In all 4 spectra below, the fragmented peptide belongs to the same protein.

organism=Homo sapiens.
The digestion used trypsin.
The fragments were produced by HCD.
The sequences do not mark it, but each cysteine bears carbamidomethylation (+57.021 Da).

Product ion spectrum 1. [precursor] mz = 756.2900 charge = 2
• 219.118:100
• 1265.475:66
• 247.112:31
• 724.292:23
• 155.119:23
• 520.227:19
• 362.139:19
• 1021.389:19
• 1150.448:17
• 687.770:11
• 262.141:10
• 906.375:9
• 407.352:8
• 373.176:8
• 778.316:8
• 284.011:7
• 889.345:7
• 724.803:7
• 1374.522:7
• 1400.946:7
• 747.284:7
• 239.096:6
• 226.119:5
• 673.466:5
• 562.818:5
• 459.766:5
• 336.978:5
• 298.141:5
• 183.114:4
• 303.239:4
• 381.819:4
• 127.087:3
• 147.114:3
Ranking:
1) M[Oxidation]VDEDQEEEEDK: 0.99
Assigned peaks:
ion	m/z
y1+	147.114
y2+	262.141
y4+	520.227
y6+	778.316
y7+	906.375
y8+	1021.389
y9+	1150.448
y10+	1265.475
b2+	247.112
b3+	362.139
y3-H2O+	373.176
y7-NH3+	889.345
b2-CH4SO+	183.114
b3-CH4SO+	298.141
a2+	219.118
p-CH4SO++	724.292
p-H2O++	747.284

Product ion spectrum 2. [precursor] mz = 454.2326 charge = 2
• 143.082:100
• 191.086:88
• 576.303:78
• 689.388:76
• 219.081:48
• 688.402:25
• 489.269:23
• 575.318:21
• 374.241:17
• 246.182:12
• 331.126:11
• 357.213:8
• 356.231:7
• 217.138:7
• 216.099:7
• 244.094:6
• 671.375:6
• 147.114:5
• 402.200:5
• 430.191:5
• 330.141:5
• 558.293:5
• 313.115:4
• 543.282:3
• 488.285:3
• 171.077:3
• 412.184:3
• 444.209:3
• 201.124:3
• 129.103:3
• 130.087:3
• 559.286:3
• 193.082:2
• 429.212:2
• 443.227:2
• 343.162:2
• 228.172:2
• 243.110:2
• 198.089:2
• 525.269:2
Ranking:
1) SMISN[Deamidated]QVK: 0.99
Assigned peaks:
ion	m/z
y1+	147.114
y2+	246.182
y3+	374.241
y4+	489.269
y5+	576.303
y6+	689.388
b2+	219.081
y1-H2O+	129.103
y1-NH3+	130.087
y2-H2O+	228.172
y3-H2O+	356.231
y3-NH3+	357.213
y5-H2O+	558.293
y6-H2O+	671.375
y7-NH3++	402.200
a2+	191.086
int IS	201.124
int N[Deamidated]Q-CO	216.099
int N[Deamidated]Q	244.094
int SN[Deamidated]Q-H2O	313.115
int SN[Deamidated]Q	331.126
int N[Deamidated]QV	343.162
int ISN[Deamidated]Q	444.209

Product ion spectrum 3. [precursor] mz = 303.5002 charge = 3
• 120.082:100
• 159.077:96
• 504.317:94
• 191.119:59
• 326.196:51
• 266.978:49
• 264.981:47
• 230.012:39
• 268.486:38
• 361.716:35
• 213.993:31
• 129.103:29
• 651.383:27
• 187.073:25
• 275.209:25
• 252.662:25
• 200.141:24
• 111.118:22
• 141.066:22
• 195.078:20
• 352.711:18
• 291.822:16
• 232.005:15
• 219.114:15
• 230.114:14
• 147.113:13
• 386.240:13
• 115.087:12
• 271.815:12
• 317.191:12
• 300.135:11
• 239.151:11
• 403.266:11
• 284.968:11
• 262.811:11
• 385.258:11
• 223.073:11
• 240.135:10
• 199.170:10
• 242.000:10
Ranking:
1) DAAFTQKK: 0.99
Assigned peaks:
ion	m/z
y1+	147.113
y2+	275.209
y3+	403.266
y4+	504.317
y4++	252.662
y5+	651.383
y5++	326.196
y6++	361.716
b2+	187.073
y1-H2O+	129.103
y3-H2O+	385.258
y3-NH3+	386.240
y5-H2O++	317.191
y6-H2O++	352.711
a2+	159.077
a3+	230.114
int AF-CO	191.119
int AF	219.114
immonium F	120.082

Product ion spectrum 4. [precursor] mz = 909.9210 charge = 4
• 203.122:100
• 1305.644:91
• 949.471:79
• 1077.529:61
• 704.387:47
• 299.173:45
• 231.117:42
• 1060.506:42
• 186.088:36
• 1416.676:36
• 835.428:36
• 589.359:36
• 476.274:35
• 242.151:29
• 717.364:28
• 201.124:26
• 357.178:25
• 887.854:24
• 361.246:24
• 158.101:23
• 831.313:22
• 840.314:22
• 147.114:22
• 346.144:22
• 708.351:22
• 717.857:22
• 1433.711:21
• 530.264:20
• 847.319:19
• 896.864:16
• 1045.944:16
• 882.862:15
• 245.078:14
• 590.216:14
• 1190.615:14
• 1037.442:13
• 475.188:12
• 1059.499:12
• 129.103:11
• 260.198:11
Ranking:
1) MVDEDQEEEEDKDSILGQIQN[Deamidated]LQNMDLDTIK: 0.98
Assigned peaks:
ion	m/z
y1+	147.114
y2+	260.198
y3+	361.246
y4+	476.274
y5+	589.359
y6+	704.387
y7+	835.428
y8+	949.471
y9+	1077.529
y10+	1190.615
y11+	1305.644
y12+	1433.711
b2+	231.117
b3+	346.144
b4+	475.188
b5+	590.216
b7+	847.319
b14++	840.314
b15++	896.864
b18++	1045.944
y1-H2O+	129.103
y9-NH3+	1060.506
y9-H2O++	530.264
y12-NH3+	1416.676
y12-H2O++	708.351
b14-H2O++	831.313
b15-H2O++	887.854
a2+	203.122
int GQ	186.088
int SI	201.124
int QI	242.151
int DE	245.078
int LGQ	299.173
int IQN[Deamidated]	357.178

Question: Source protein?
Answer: Complexin-4 (CPLX4, Q7Z7G2).

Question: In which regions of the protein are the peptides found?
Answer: SMISNQVK (7-14), DAAFTQKK (60-67), MVDEDQEEEEDK (109-120), MVDEDQEEEEDKDSILGQIQNLQNMDLDTIK (109-139).

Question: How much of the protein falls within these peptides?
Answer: covered=47; length=160 residues; coverage=29%